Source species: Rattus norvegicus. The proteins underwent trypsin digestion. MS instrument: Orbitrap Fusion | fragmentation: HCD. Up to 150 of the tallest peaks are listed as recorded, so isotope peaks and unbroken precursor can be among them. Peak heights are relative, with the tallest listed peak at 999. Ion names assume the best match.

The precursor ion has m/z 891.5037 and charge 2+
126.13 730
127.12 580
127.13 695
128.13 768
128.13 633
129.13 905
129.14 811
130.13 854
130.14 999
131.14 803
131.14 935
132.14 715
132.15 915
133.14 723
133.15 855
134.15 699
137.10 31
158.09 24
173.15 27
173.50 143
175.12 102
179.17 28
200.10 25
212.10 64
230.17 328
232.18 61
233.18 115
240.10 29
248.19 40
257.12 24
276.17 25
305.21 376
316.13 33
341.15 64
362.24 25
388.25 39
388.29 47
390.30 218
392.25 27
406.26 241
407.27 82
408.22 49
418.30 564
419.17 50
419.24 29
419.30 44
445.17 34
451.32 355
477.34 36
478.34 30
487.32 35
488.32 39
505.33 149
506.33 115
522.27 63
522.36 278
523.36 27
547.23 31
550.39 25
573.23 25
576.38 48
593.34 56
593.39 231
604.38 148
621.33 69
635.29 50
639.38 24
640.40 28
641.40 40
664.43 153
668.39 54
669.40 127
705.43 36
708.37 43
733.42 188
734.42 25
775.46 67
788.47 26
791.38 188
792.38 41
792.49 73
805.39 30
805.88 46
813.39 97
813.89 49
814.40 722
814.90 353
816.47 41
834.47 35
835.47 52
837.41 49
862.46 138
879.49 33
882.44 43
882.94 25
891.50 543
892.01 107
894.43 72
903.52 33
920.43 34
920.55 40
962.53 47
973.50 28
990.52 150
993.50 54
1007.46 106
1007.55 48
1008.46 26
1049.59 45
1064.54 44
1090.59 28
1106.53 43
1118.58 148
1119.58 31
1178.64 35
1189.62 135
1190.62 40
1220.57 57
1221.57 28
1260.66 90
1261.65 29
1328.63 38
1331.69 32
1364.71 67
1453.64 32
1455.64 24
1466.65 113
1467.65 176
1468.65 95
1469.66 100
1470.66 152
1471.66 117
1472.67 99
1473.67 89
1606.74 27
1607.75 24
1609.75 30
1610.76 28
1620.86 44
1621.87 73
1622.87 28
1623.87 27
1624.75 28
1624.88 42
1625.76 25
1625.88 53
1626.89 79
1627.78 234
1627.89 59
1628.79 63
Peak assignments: {"451.32": "y1", "522.36": "y2", "593.39": "y3", "664.43": "y4", "792.49": "y5", "920.55": "y6", "1049.59": "y7", "1178.64": "y8", "1364.71": "y9", "418.30": "b1", "604.38": "b2", "733.42": "b3", "862.46": "b4", "990.52": "b5", "1118.58": "b6", "1189.62": "b7", "1260.66": "b8", "1331.69": "b9", "505.33": "y2-NH3", "775.46": "y5-NH3", "903.52": "y6-NH3", "973.50": "b5-NH3", "390.30": "a1", "576.38": "a2", "705.43": "a3", "834.47": "a4", "962.53": "a5", "1090.59": "a6", "891.50": "prec++", "445.17": "int WEE", "573.23": "int WEEQ", "305.21": "whole tag", "126.13": "reporter", "127.12": "reporter", "127.13": "reporter", "128.13": "reporter", "128.13": "reporter", "129.13": "reporter", "129.14": "reporter", "130.13": "reporter", "130.14": "reporter", "131.14": "reporter", "131.14": "reporter", "132.14": "reporter", "132.15": "reporter", "133.14": "reporter", "133.15": "reporter", "134.15": "reporter", "419.30": "b1 isotope", "523.36": "y2 isotope", "734.42": "b3 isotope", "892.01": "prec++ isotope", "1119.58": "b6 isotope", "1190.62": "b7 isotope", "1261.65": "b8 isotope"}
Peptide call: (tmtpro)-LWEEQQAAAK(tmtpro)
Posterior probability: 0.99
Elemental formula: C68[13C]14H130N16[15N]4O23 | Share of listed intensity explained: 72% | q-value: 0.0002 | Species: Rattus norvegicus | Precursor neutral mass: 1780.993 Da | Order not shown by the fragments: none